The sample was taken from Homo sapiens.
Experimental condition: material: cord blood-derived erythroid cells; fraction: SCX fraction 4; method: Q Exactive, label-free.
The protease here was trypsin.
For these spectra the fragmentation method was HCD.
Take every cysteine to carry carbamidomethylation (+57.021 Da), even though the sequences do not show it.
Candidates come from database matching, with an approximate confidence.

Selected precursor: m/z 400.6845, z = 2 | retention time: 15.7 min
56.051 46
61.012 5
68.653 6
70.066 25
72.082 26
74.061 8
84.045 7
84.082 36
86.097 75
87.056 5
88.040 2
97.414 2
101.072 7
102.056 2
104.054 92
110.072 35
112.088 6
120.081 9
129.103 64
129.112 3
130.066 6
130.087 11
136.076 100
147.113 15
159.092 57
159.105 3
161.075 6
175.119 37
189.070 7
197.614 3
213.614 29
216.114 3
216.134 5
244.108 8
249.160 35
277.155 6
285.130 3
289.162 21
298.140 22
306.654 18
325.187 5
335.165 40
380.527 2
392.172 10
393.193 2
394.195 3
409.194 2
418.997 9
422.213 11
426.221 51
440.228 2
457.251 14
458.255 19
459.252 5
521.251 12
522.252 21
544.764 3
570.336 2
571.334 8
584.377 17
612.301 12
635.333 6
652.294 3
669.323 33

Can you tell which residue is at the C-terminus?
Arginine, written R.

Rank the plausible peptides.
#1 MGWHNR (98%)

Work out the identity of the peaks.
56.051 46 ?
61.012 5 ?
68.653 6 ?
70.066 25 ?
72.082 26 ?
74.061 8 ?
84.045 7 ?
84.082 36 ?
86.097 75 ?
87.056 5 Imm-N
88.040 2 ?
97.414 2 ?
101.072 7 ?
102.056 2 ?
104.054 92 Imm-M
110.072 35 Imm-H
112.088 6 Imm-R-NH3
120.081 9 ?
129.103 64 ?
129.112 3 Imm-R
130.066 6 ?
130.087 11 ?
136.076 100 ?
147.113 15 ?
159.092 57 Imm-W
159.105 3 ?
161.075 6 a2
175.119 37 y1
189.070 7 b2
197.614 3 ?
213.614 29 ?
216.114 3 ?
216.134 5 ?
244.108 8 ?
249.160 35 ?
277.155 6 ?
285.130 3 ?
289.162 21 y2
298.140 22 y4-NH3^2
306.654 18 y4^2
325.187 5 ?
335.165 40 y5^2
380.527 2 ?
392.172 10 precursor-NH3^2
393.193 2 ?
394.195 3 ?
409.194 2 y3-NH3
418.997 9 ?
422.213 11 ?
426.221 51 y3
440.228 2 ?
457.251 14 ?
458.255 19 ?
459.252 5 ?
521.251 12 ?
522.252 21 ?
544.764 3 ?
570.336 2 ?
571.334 8 ?
584.377 17 ?
612.301 12 y4
635.333 6 ?
652.294 3 y5-NH3
669.323 33 y5

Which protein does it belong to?
Porphobilinogen deaminase (HMBS, P08397), residues 196 to 201.

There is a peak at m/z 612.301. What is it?
The peak at m/z 612.301 comes from y4, that is, the last 4 residues (WHNR), charge 1+.